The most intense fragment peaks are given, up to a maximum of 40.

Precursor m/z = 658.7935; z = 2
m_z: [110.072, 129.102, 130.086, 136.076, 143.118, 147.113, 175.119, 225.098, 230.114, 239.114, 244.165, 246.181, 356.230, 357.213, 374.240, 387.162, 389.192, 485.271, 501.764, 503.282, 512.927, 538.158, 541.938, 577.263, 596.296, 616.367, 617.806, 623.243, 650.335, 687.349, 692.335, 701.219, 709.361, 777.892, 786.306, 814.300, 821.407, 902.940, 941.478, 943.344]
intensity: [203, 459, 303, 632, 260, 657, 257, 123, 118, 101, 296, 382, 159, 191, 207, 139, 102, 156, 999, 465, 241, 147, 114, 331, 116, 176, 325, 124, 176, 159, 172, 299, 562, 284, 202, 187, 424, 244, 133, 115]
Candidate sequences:
1. YC[Trioxidation]RDDIEQVK [strong, 85%]
Modifications: trioxidation on C2; Formula: C53H85N15O22S; Share of listed intensity explained: 58%; Bonds covered: 7 of 9; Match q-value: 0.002; From protein: Integrin beta-3 (Itgb3, O54890); Location: 659-668; Precursor neutral mass: 1315.572 Da; Residues the ladder does not order: R3-D5
Peak annotations: 147.113 (y1), 246.181 (y2), 374.240 (y3), 503.282 (y4), 616.367 (y5), 501.764 (y8 2+), 577.263 (y9 2+), 701.219 (b5), 814.300 (b6), 943.344 (b7), 129.102 (y1-H2O), 130.086 (y1-NH3), 356.230 (y3-H2O), 357.213 (y3-NH3), 485.271 (y4-H2O), 786.306 (a6), 387.162 (int. RDD), 538.158 (int. C[Trioxidation]RDD), 136.076 (immonium Y)

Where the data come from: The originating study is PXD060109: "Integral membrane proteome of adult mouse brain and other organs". Sample origin: Mus musculus. Sample conditions: genotype: wild type; material: spleen; extract: integral membrane fraction (carbonate-extracted); time: adult. For digestion, trypsin was used.